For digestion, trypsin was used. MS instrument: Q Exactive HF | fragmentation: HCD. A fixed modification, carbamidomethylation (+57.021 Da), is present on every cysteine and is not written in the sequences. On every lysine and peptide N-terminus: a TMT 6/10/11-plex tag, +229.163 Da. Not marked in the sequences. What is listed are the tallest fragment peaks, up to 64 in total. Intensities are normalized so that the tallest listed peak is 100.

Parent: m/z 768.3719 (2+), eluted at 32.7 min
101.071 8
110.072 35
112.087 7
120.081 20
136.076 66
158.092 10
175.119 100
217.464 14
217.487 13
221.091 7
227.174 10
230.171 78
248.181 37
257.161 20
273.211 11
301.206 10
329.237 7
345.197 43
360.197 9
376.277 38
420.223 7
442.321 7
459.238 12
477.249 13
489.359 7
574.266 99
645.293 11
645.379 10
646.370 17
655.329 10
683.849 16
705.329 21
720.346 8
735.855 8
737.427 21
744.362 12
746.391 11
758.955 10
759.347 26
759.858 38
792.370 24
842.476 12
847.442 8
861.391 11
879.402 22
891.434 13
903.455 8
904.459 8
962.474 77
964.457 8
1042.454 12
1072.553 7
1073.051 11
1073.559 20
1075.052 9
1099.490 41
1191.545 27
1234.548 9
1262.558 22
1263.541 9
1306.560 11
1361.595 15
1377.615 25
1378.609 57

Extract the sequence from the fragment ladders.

Converting the precursor at m/z 768.3719 (2+) to neutral mass gives 1534.729 Da.

The y-ion series, read from the C-terminus, with a start of 19.018 (water plus a proton):
y1 175.119: +156.101 = R
y 744.362: +569.243 = unidentified residues
y 891.434: +147.072 = F
y 962.474: +71.040 = A
y 1191.545: +229.071 = a gap that could be D + N
Between the last y ion and the whole peptide (MH+): 344.19 = D with the terminal +229.16

b ions in order from the N-terminus, measured from a proton (1.007):
b1 345.197: +344.190 = D with the terminal +229.16
b2 459.238: +114.041 = N
b3 574.266: +115.028 = D
b4 645.293: +71.027 = A
b5 792.370: +147.077 = F
b6 879.402: +87.032 = S
b7 1042.454: +163.052 = Y
b8 1099.490: +57.036 = G
b9 1262.558: +163.068 = Y
(MH+ - H2O) less the final b ion: 255.17 = a gap that could be R + V

The complement of y 175.119 lies 99.07 from b 1262.558: V

Matched peptide: DNDAFSYGYVR. Calculated mass: 1534.726 Da.

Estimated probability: 0.99
Identified fragments: y1 = 175.119 | y6 = 744.362 | y7 = 891.434 | y8 = 962.474 | y10 = 1191.545 | b1 = 345.197 | b2 = 459.238 | b3 = 574.266 | b4 = 645.293 | b5 = 792.370 | b6 = 879.402 | b7 = 1042.454 | b8 = 1099.490 | b9 = 1262.558 | b10 = 1361.595 | y1-NH3 = 158.092 | y2-NH3 = 257.161 | y3-NH3 = 420.223 | y4-NH3 = 477.249 | b6-H2O = 861.391 | a9 = 1234.548 | prec-NH3^2+ = 759.858 | internal YG = 221.091 | imm. R-NH3 = 112.087 | imm. F = 120.081 | imm. Y = 136.076 | whole tag = 230.171